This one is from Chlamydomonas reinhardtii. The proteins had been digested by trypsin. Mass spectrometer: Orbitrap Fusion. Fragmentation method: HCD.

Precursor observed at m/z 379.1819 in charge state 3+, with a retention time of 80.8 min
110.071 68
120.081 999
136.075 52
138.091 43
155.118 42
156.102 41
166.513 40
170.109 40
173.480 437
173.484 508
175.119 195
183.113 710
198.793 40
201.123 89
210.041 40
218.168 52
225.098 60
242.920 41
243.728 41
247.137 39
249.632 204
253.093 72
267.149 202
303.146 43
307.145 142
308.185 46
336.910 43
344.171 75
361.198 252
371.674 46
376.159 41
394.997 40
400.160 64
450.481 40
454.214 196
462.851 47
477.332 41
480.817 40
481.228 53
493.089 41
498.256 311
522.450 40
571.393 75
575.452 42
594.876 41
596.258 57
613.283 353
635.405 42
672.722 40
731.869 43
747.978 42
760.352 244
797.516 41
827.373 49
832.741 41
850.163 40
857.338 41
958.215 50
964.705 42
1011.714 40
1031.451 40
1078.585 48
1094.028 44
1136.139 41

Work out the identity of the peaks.
110.071 imm(H)
120.081 imm(F)
175.119 y1
201.123 a2
225.098 internal-DH-28
249.632 y3^2+
253.093 internal-DH
303.146 y6^3+
307.145 y4^2+
344.171 y2-17
361.198 y2
371.674 y5-18^2+
400.160 internal-FDH
454.214 y6^2+
481.228 y3-17
498.256 y3
596.258 y4-17
613.283 y4
760.352 y5

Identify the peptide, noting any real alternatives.
1. EVFFDHWR, high